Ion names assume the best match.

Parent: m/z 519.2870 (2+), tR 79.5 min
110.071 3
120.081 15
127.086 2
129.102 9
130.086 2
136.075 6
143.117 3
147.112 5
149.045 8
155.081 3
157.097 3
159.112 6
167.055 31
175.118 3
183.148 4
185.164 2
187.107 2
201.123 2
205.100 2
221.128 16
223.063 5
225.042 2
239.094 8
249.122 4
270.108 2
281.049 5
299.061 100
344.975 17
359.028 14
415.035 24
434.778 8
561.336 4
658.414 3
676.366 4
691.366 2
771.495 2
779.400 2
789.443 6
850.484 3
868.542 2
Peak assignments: a2 = 221.13 | Imm-F = 120.08 | y1-H2O = 129.10 | y7 = 789.44 | y1 = 147.11 | y5 = 561.34 | b2 = 249.12 | y6 = 676.37 | y1-NH3 = 130.09
Possible identities:
1) TFIDGPIFK - very high, 99%
Modifications: none
Calculated mass: 1036.5593 Da
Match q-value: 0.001
From protein: Elongator complex protein 2 (AXG93_1847s1490, A0A176VFK8)
Protein's organism: Marchantia polymorpha
Neutral mass: 1036.559 Da

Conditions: The sample derives from Marchantia polymorpha. Experimental condition: run type: fraction series; material: thallus with rhizoids; pooled conditions: Tak-1, Tak-2, Mpfer-1, Mpmri-1; extract: strong cation exchange fractionation; fraction: SCX fraction 8. Cleaved with trypsin. Measured on Q Exactive Plus (HCD).